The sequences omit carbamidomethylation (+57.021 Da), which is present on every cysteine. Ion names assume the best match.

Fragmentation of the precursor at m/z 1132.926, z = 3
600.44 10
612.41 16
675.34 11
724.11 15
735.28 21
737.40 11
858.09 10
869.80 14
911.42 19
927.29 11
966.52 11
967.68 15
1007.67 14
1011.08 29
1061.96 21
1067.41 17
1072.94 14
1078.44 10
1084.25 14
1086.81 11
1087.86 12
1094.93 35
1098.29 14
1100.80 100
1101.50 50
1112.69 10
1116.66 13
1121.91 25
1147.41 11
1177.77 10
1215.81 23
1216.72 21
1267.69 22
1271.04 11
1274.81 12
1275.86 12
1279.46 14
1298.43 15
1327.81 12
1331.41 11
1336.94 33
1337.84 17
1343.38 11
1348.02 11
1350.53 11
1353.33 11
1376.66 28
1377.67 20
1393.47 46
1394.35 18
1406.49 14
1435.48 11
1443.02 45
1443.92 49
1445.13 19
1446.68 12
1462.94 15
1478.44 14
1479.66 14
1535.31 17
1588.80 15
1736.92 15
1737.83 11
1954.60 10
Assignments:
y5 735.28
y9 1147.41
y11 +TK 1376.66
y13 +PD 1588.80
y16^2 +TNK 966.52
y24^2 1336.94
y25^2 +L 1393.47
y26^2 +V 1443.02
y27^2 +A 1478.44
b6 612.41
b9 +LNQ 967.68
b20^2 1011.08
b21^2 +T 1061.96
b28^2 1462.94
y24-H2O^2 1327.81
b22-H2O^2 1116.66
y22^2 or b24-H2O^2 1215.81
y11 iso1 1377.67
Peptide call: AKELAVLNQGLSGALTNKPDTKPTVDFDYYK (confidence 0.90)
Molecular formula: C153H242N38O49
Calculated mass: 3395.7613 Da
Intensity explained: 32%
Bonds covered: 12 of 30
Measured neutral mass: 3395.756 Da
Order not shown by the fragments: A1-L4, N8-Q9, G10-L15, T16-K18, P19-D20, P23-D26, F27-D28, Y29-K31

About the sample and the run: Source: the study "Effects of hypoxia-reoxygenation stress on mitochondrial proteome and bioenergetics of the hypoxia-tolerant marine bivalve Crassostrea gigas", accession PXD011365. Taxon: Magallana gigas. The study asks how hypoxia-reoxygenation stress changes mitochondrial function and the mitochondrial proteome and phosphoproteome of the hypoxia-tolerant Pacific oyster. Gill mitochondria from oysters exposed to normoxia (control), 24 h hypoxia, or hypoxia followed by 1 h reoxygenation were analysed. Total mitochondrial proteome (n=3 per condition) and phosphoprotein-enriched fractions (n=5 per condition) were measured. Conditions of this sample: material: gill mitochondria; extract: phosphoprotein-enriched mitochondrial proteins. Enzyme used for proteolysis: trypsin. Fragment tolerance: 0.5 m/z.